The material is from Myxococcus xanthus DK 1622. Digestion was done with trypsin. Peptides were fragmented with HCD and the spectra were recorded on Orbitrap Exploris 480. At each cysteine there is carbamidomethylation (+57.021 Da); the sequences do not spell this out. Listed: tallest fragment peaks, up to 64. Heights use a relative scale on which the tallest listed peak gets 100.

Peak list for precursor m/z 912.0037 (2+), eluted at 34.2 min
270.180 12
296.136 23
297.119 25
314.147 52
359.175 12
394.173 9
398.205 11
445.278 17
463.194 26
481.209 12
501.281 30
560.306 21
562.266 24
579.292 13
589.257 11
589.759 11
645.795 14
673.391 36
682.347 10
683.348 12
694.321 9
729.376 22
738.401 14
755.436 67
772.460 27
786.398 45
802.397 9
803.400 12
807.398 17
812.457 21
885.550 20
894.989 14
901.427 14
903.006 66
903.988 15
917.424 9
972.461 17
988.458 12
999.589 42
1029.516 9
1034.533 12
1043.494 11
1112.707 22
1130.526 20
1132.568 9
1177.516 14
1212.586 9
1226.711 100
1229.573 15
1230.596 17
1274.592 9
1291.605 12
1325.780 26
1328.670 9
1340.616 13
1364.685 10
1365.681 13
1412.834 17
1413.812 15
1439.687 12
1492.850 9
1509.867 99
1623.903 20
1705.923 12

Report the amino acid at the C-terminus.
K, lysine.

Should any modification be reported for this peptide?
Modifications to report: none.

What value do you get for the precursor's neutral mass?
Applying (m/z − 1.00728) × 2 yields 1821.993 Da.

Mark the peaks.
{"445.278": "y4+", "560.306": "y5+ +D", "673.391": "y6+ +L", "772.460": "y7+ +V", "885.550": "y8+ +L", "999.589": "y9+ +N", "1226.711": "y11+ +NL", "1325.780": "y12+ +V", "1509.867": "y14+ +PS", "755.436": "y14++", "1623.903": "y15+ +N", "812.457": "y15++", "314.147": "b3+ +QAN", "1492.850": "y14-NH3+", "296.136": "b3-H2O+", "297.119": "b3-NH3+", "394.173": "b4-NH3+", "481.209": "b5-NH3+", "579.292": "b6-H2O+", "694.321": "b7-NH3+", "807.398": "b8-NH3+", "1034.533": "b10-NH3+", "903.006": "p-H2O++", "398.205": "int NPSV"}

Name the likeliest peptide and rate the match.
- QANPSVNLNLVLDQVAK [0.99]

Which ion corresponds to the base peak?
m/z: 1226.711 | Ion: y11+ | Description: the last 11 residues (NLNLVLDQVAK), charge 1+

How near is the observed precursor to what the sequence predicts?
The error is -1.1 ppm, given a calculated m/z of 912.0047.

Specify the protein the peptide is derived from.
Transcription termination/antitermination protein NusA (nusA, Q1DAM8), residues 5 to 21.

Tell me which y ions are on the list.
y4, y5, y6, y7, y8, y9, y11, y12, y14 and y15.